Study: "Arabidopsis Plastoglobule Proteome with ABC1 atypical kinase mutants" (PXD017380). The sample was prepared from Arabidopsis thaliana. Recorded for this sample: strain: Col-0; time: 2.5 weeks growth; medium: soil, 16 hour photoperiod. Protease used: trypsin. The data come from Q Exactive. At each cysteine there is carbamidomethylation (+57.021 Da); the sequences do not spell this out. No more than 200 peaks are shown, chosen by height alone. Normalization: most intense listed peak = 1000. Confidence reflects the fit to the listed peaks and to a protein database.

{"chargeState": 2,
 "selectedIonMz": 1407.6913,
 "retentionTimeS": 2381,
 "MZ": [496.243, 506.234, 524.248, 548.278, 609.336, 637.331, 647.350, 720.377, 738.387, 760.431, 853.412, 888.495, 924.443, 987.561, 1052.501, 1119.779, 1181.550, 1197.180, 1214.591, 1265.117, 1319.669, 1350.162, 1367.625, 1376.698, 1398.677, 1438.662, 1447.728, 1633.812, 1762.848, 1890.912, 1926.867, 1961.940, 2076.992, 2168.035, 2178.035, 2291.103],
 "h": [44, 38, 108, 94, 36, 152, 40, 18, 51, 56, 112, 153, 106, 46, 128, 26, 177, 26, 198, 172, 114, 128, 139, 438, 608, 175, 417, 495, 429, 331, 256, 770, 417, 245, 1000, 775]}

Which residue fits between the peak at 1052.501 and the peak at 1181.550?
Gap 129.049: glutamate (E), residue mass 129.043.

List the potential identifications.
DAVTHLTDAQEWAGGGSMVGALVGSTQR
Confidence in the match: 90%

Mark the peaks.
2178.04 is y22 | 2291.10 is y23 | 1961.94 is y20 | 1398.68 is parent-H2O^2+ | 1633.81 is y17 | 1376.70 is y15 | 1762.85 is y18 | 2076.99 is y21 | 1447.73 is y16 | 1890.91 is y19 | 1926.87 is b19 | 2168.04 is b22 | 1214.59 is y24^2+ | 1181.55 is b11 | 1438.66 is b13 | 1265.12 is y25^2+ | 888.50 is y9 | 637.33 is b6 | 1367.63 is b12 | 1052.50 is b10 | 1350.16 is y27^2+ | 1319.67 is y14 | 853.41 is b8 | 524.25 is b5 | 924.44 is b9 | 548.28 is y5 | 760.43 is y7 | 738.39 is b7 | 987.56 is y10 | 647.35 is y6 | 506.23 is b5-H2O | 609.34 is a6 | 720.38 is b7-H2O

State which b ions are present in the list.
b5, b6, b7, b8, b9, b10, b11, b12, b13, b19 and b22.

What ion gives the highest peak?
m/z 2178.035 is y22: the last 22 residues (TDAQEWAGGGSMVGALVGSTQR), charge 1+.